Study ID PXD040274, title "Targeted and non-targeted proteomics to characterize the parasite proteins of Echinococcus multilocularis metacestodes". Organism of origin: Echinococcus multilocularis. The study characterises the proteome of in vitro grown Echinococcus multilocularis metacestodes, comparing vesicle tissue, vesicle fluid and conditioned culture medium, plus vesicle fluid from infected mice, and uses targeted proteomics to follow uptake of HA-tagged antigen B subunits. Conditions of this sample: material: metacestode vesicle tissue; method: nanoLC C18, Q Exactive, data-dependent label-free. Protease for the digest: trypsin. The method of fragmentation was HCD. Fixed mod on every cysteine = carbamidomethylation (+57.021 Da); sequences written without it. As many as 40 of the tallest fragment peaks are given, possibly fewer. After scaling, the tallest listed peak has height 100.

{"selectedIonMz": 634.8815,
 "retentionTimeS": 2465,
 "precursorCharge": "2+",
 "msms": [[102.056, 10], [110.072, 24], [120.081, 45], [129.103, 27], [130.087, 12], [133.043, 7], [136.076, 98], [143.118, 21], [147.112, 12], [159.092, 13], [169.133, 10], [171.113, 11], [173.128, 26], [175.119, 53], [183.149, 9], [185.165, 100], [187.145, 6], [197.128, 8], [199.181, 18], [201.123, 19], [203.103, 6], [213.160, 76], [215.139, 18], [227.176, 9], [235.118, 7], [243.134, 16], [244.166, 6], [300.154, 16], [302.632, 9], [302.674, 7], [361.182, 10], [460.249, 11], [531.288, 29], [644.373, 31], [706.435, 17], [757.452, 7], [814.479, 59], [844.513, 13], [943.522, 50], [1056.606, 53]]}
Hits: {"VIIEGLLAVADR": "very strong"}
Mods: none
Error: -1.2 ppm
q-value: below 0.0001
Protein match: Importin subunit beta 1 (EmuJ_000807600, A0A068Y6U9)
Position in protein: 510-521
Protein's organism: Echinococcus multilocularis
Observed mass: 1267.748 Da
Order taken from the database: V1-I2, A10-D11
Fragment assignments: y1+ (175.119) | y3+ (361.182) | y4+ (460.249) | y5+ (531.288) | y6+ (644.373) | y7+ (757.452) | y8+ (814.479) | y9+ (943.522) | y10+ (1056.606) | b2+ (213.160) | a2+ (185.165) | internal GL-CO (143.118) | internal GL (171.113) | internal II-CO (199.181) | internal IE-CO (215.139) | internal II (227.176) | internal IE (243.134) | internal IEG (300.154) | imm E (102.056)